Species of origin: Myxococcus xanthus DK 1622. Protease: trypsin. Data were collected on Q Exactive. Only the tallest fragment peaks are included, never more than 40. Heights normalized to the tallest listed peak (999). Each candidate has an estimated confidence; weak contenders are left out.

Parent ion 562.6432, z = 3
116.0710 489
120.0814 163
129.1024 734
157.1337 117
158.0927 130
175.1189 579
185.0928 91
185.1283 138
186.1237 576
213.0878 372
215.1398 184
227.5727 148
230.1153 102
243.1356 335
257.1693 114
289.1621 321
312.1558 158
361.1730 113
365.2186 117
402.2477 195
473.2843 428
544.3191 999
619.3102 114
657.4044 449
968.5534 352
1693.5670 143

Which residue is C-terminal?
R, arginine.

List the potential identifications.
LEFSAAVPDVLAALGGR - 90%

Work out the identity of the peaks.
544.32  y6
175.12  y1
657.40  y7
473.28  y5
213.09  internal-PD
968.55  y10
243.14  b2
289.16  y3
402.25  y4
215.14  a2
120.08  immonium F
312.16  internal-VPD
185.13  internal-LA
158.09  y1-NH3
157.13  internal-LA-CO
619.31  b6
230.12  internal-SAA
185.09  internal-PD-CO

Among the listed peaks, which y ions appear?
y1, y3, y4, y5, y6, y7 and y10.

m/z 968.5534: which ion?
The peak at m/z 968.5534 comes from y10, that is, the last 10 residues (PDVLAALGGR), charge 1+.